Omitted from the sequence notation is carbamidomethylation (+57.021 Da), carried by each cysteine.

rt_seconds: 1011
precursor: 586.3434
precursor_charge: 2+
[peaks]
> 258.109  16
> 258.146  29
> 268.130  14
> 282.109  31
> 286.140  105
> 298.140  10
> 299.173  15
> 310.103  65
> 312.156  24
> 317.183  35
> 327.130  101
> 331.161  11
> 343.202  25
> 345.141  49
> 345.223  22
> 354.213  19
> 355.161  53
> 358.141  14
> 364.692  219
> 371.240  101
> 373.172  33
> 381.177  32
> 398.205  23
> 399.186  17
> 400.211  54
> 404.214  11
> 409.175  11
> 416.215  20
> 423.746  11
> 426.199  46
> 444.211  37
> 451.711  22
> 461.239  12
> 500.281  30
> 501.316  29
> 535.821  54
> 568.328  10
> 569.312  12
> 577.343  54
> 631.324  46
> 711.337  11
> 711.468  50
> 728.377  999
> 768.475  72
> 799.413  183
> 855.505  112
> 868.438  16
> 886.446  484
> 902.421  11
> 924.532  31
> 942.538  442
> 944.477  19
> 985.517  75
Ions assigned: y10 at 942.538; y9 at 855.505; y8 at 768.475; y11++ at 535.821; prec-H2O++ at 577.343; b5-NH3 at 444.211; b3 at 317.183; y10-H2O at 924.532; y5 at 501.316; y3 at 345.223; b3-H2O at 299.173; b5 at 461.239; b4 at 404.214
Sequences that fit:
#1 TKSSGPLGVGLR (prob. 99%)
Modified residues: none
Chemical formula: C50H90N16O16
Monoisotopic mass: 1170.6721 Da
Precursor mass error: +0.2 ppm
Bond coverage: 7 of 11
From protein: FHA domain/TonB domain protein (MXAN_4867, Q1D2U8)
Organism: Myxococcus xanthus
Observed mass: 1170.672 Da

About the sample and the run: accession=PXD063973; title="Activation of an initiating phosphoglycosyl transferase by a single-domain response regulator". The specimen is from Myxococcus xanthus DK 1622. Cleavage enzyme: trypsin. Instrument used: Orbitrap Exploris 480. Fragmentation used: HCD.